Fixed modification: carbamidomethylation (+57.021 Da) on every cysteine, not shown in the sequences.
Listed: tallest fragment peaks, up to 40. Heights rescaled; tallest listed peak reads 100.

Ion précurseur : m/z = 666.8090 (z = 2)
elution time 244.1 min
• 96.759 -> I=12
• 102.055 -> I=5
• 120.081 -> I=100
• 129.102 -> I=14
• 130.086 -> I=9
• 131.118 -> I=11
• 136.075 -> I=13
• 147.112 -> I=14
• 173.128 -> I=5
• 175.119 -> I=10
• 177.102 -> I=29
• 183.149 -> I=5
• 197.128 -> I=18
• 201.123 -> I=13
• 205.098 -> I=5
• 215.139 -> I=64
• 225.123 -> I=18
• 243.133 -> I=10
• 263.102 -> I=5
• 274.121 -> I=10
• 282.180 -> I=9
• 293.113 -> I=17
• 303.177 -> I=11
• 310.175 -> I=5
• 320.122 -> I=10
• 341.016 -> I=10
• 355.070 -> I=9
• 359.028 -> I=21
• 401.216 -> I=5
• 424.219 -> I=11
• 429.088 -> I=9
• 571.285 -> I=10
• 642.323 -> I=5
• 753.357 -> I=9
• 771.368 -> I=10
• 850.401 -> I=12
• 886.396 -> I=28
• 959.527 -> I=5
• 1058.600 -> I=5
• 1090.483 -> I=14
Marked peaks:
m/z 147.112: y1 +K
m/z 310.175: y2 +Y
m/z 424.219: y3 +N
m/z 571.285: y4 +F
m/z 642.323: y5 +A
m/z 771.368: y6 +E
m/z 886.396: y7 +D
m/z 1090.483: y9 +GF
m/z 243.133: b2 +EL
m/z 129.102: y1-H2O
m/z 130.086: y1-NH3
m/z 753.357: y6-H2O
m/z 225.123: b2-H2O
m/z 102.055: a1
m/z 215.139: a2
m/z 177.102: int. GF-CO
m/z 205.098: int. GF
m/z 263.102: int. FD
m/z 320.122: int. GFD
m/z 120.081: imm F
m/z 136.075: imm Y
Best hit: ELGFDEAFNYK (near certain, 99%)
Mods: none; Chemical formula: C62H85N13O20; Calculated mass: 1331.6034 Da; Matched intensity: 67%; Backbone bonds with an ion: 8 of 10; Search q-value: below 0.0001; Measured neutral mass: 1331.603 Da; Order taken from the database: E1-L2, G3-F4

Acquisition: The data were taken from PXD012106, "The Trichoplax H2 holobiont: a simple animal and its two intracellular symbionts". The sample is from Trichoplax sp. H2. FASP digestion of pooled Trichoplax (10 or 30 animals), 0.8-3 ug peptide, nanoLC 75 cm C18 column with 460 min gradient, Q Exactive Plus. Sample details: material: whole animals. Digestion protease: trypsin. Fragmentation by HCD.